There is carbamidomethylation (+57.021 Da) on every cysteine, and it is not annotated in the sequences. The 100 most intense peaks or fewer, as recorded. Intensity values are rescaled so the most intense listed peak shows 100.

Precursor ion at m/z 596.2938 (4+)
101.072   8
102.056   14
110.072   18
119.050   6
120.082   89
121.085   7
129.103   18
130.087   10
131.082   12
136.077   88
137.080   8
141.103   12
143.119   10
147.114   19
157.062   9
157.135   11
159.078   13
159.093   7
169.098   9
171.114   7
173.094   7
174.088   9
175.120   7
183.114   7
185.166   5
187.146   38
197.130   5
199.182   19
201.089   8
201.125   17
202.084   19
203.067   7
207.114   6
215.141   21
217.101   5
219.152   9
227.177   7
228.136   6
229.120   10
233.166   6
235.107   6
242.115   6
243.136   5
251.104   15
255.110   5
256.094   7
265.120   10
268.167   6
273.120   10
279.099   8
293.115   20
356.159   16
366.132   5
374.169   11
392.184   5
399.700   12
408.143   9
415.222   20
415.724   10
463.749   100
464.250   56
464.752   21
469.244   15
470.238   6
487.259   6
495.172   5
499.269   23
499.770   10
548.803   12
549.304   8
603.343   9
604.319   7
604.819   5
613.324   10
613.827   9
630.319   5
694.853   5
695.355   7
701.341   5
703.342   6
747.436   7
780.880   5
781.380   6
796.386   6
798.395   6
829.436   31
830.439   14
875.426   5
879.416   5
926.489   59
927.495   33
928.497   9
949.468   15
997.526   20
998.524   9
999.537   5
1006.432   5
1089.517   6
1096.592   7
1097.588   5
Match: NSATLFSASDYEVAPPEYHRK
Assignment confidence: 99%
Error: +7.3 ppm; Explained intensity: 84%; From protein: Mortality factor 4-like protein 1 (MORF4L1, Q9UBU8); Location: 340-360; Taxon: Homo sapiens; Precursor neutral mass: 2381.146 Da; Residues whose order the peaks leave open: N1-S2, F6-S9, P16-E17, Y18-R20
Assignments:
147.11 y1
603.34 y4
829.44 y6
415.22 y6 2+
926.49 y7
463.75 y7 2+
997.53 y8
499.27 y8 2+
1096.59 y9
548.80 y9 2+
613.32 y10 2+
694.85 y11 2+
202.08 b2
273.12 b3
374.17 b4
487.26 b5
879.42 b9
129.10 y1-H2O
130.09 y1-NH3
604.32 y10-H2O 2+
255.11 b3-H2O
256.09 b3-NH3
356.16 b4-H2O
469.24 b5-H2O
703.34 b7-H2O
174.09 a2
131.08 SA-CO internal
141.10 AP-CO internal
143.12 VA-CO internal
159.08 SA internal
169.10 AP internal
171.11 VA internal
173.09 AT internal
187.15 TL-CO internal
197.13 TL-H2O internal
201.13 EV-CO internal
203.07 SD internal
207.11 FS-CO internal
215.14 TL internal
229.12 EV internal
235.11 FS internal
251.10 DY-CO internal
265.12 YE-CO internal
268.17 VAP internal
279.10 DY internal
293.12 YE internal
366.13 SDY internal
392.18 YEV internal
408.14 DYE internal
495.17 SDYE internal
102.06 E immonium
110.07 H immonium
120.08 F immonium
136.08 Y immonium
121.09 F immonium M+1
137.08 Y immonium M+1
415.72 y6 2+ M+1
464.25 y7 2+ M+1
464.75 y7 2+ M+2
499.77 y8 2+ M+1
549.30 y9 2+ M+1
604.82 y10-H2O 2+ M+1
613.83 y10 2+ M+1
695.36 y11 2+ M+1
830.44 y6 M+1
927.50 y7 M+1
928.50 y7 M+2
998.52 y8 M+1
1097.59 y9 M+1

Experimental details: The origin of the sample is Homo sapiens. Experimental condition: material: cell line; strain: IOSE397. Proteolysis was carried out with trypsin. Acquired with HCD fragmentation.